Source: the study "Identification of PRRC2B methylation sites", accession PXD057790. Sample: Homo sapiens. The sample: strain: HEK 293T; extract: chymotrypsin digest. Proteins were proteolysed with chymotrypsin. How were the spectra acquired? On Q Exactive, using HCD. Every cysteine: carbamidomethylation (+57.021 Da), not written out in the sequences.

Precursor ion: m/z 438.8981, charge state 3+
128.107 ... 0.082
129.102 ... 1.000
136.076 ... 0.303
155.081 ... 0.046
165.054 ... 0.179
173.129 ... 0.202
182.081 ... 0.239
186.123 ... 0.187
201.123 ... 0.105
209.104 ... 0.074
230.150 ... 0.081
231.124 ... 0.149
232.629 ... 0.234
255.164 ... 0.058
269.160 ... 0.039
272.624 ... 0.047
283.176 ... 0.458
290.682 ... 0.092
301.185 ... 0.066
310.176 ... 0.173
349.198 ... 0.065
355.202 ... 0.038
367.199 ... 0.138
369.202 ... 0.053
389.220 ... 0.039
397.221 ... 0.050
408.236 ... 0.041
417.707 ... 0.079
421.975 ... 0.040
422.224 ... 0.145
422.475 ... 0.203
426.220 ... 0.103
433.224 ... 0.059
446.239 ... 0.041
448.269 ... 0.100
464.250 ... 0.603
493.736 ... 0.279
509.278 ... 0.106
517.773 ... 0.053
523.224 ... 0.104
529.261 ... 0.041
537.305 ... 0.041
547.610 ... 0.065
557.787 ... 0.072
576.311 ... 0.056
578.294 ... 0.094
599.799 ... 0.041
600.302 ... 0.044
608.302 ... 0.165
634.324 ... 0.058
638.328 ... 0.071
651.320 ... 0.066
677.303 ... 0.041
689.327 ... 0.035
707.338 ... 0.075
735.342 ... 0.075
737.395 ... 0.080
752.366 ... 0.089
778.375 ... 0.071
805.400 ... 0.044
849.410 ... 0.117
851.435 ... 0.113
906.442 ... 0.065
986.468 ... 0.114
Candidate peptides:
1. VTKHAAENPGKY: secure
PTMs: none
Molecular formula: C58H91N17O18
Mass error: -0.2 ppm
Matched intensity: 60%
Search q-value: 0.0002
Protein: Heterogeneous nuclear ribonucleoprotein U (HNRNPU, Q00839)
Location: 514-525
Residues whose order the peaks leave open: none
Fragment matches:
128.107 ... 0.082 [none]
129.102 ... 1.000 [none]
136.076 ... 0.303 [imm(Y)]
155.081 ... 0.046 [int(PG)]
165.054 ... 0.179 [none]
173.129 ... 0.202 [a2]
182.081 ... 0.239 [y1]
186.123 ... 0.187 [int(GK)]
201.123 ... 0.105 [b2]
209.104 ... 0.074 [int(HA)]
230.150 ... 0.081 [int(TK)]
231.124 ... 0.149 [none]
232.629 ... 0.234 [y4^2]
255.164 ... 0.058 [none]
269.160 ... 0.039 [b5^2]
272.624 ... 0.047 [none]
283.176 ... 0.458 [int(PGK)]
290.682 ... 0.092 [none]
301.185 ... 0.066 [none]
310.176 ... 0.173 [y2]
349.198 ... 0.065 [none]
355.202 ... 0.038 [none]
367.199 ... 0.138 [y3]
369.202 ... 0.053 [b7^2]
389.220 ... 0.039 [none]
397.221 ... 0.050 [int(NPGK)]
408.236 ... 0.041 [int(KHAA)]
417.707 ... 0.079 [b8-NH3^2]
421.975 ... 0.040 [none]
422.224 ... 0.145 [none]
422.475 ... 0.203 [none]
426.220 ... 0.103 [b8^2]
433.224 ... 0.059 [precursor-NH3^3]
446.239 ... 0.041 [y4-H2O]
448.269 ... 0.100 [b4-H2O]
464.250 ... 0.603 [y4]
493.736 ... 0.279 [y9^2]
509.278 ... 0.106 [none]
517.773 ... 0.053 [none]
523.224 ... 0.104 [none]
529.261 ... 0.041 [none]
537.305 ... 0.041 [none]
547.610 ... 0.065 [none]
557.787 ... 0.072 [y10^2]
576.311 ... 0.056 [none]
578.294 ... 0.094 [y5]
599.799 ... 0.041 [y11-NH3^2]
600.302 ... 0.044 [y11-NH3^2+i]
608.302 ... 0.165 [y11^2]
634.324 ... 0.058 [none]
638.328 ... 0.071 [none]
651.320 ... 0.066 [none]
677.303 ... 0.041 [none]
689.327 ... 0.035 [y6-H2O]
707.338 ... 0.075 [y6]
735.342 ... 0.075 [none]
737.395 ... 0.080 [b7]
752.366 ... 0.089 [none]
778.375 ... 0.071 [y7]
805.400 ... 0.044 [none]
849.410 ... 0.117 [y8]
851.435 ... 0.113 [b8]
906.442 ... 0.065 [none]
986.468 ... 0.114 [y9]